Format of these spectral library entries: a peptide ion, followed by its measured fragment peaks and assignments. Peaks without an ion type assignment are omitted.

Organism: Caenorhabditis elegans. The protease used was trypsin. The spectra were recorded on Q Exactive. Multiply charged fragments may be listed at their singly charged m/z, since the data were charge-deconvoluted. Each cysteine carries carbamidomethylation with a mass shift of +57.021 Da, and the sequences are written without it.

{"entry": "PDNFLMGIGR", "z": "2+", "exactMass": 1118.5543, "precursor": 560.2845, "peakList": {"158.0917": [19, "y1-NH3"], "175.1188": [100, "y1"], "185.0927": [13, "a2"], "213.0869": [37, "b2"], "327.1299": [33, "b3"], "533.2847": [71, "y5"], "587.2883": [12, "b5"], "646.3673": [93, "y6"], "793.4395": [25, "y7"], "907.4816": [33, "y8"], "1022.5147": [53, "y9"]}}
Chance of being right: 99%

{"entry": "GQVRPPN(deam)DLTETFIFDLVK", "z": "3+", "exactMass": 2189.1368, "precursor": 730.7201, "peakList": {"147.1121": [20, "y1"], "169.0602": [15, "b2-NH3"], "185.0916": [5, "int. PN(deam)-CO"], "186.0872": [49, "b2"], "213.0874": [5, "int. PN(deam)"], "221.1284": [10, "b4(2+)"], "246.1785": [5, "y2"], "249.1216": [7, "int. TF"], "285.1566": [5, "b3"], "359.2652": [12, "y3"], "441.2563": [23, "b4"], "474.2951": [6, "y4"], "540.2778": [10, "b10(2+)"], "621.3674": [48, "y5"], "646.8061": [6, "b12-NH3(2+)"], "720.3378": [5, "b13-NH3(2+)"], "734.4448": [40, "y6"], "865.4200": [100, "b8"], "881.5122": [41, "y7"], "978.4978": [38, "b9"], "982.5738": [40, "y8"], "1061.5212": [6, "b10-H2O"], "1111.5999": [22, "y9"], "1208.5793": [6, "b11"], "1212.6404": [12, "y10"]}}
Chance of being right: 95%